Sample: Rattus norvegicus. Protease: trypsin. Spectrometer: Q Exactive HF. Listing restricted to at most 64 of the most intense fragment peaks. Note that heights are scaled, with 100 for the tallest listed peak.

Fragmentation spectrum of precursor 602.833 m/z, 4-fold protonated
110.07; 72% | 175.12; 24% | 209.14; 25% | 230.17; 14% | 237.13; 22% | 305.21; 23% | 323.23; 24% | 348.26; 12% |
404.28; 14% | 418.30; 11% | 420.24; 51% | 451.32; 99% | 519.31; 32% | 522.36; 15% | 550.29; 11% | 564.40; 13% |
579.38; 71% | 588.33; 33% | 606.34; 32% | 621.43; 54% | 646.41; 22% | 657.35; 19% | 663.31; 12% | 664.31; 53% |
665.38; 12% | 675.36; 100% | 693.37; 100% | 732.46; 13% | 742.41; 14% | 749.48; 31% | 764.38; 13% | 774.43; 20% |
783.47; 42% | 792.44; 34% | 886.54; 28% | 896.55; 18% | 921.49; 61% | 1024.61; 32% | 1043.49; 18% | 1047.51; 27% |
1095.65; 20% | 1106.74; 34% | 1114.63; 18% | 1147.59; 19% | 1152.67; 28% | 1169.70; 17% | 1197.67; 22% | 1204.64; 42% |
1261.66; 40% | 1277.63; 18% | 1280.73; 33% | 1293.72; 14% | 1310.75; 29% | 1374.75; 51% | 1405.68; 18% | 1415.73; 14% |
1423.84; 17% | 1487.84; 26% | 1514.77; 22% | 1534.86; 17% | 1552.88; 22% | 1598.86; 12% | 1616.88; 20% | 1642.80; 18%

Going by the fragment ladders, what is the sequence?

From precursor m/z 602.833 and charge 4+, the neutral mass comes to 2407.303 Da.

We read the y series from the C-terminus, starting from water plus a proton (19.018):
y1 451.32: +432.30 = K(+304.21)
y2 564.40: +113.08 = L/I
y3 621.43: +57.03 = G
y4 749.48: +128.05 = Q
y5 886.54: +137.06 = H
y7 1114.63: +228.09 = possibly M + P, or N + N
y8 1261.66: +147.03 = M(+15.99)
y9 1374.75: +113.09 = L/I
y10 1487.84: +113.09 = L/I
y11 1616.88: +129.04 = E
Subtract the last y ion from the whole peptide (MH+): 791.43 = a stretch of undetermined residues

b ladder from the N-terminus, baseline proton = 1.007:
b1 420.24: +419.23 = D with the terminal +304.21
b2 519.31: +99.07 = V
b3 606.34: +87.03 = S
b4 693.37: +87.03 = S
b5 792.44: +99.07 = V
b6 921.49: +129.05 = E

Partial sequence: [+304.2071]-DVSSVELLM[+15.9949][gap 228.09]HQGLK[+304.2071]. Read L as L or I.

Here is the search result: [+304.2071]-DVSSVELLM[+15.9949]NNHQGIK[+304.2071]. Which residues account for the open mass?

Gap 228.09 -> NN (228.086)
Calculated mass 2407.303 Da; observed 2407.303 Da.

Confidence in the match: 0.99
Peak labels: 451.32 = y1, 564.40 = y2, 621.43 = y3, 749.48 = y4, 886.54 = y5, 1114.63 = y7, 1261.66 = y8, 1374.75 = y9, 1487.84 = y10, 1616.88 = y11, 420.24 = b1, 519.31 = b2, 606.34 = b3, 693.37 = b4, 792.44 = b5, 921.49 = b6, 732.46 = y4-NH3, 1197.67 = y8-CH4SO, 1310.75 = y9-CH4SO, 1423.84 = y10-CH4SO, 1552.88 = y11-CH4SO, 1598.86 = y11-H2O, 588.33 = b3-H2O, 675.36 = b4-H2O, 774.43 = b5-H2O, 1642.80 = b12-NH3, 665.38 = a4, 110.07 = immonium H, 305.21 = intact tag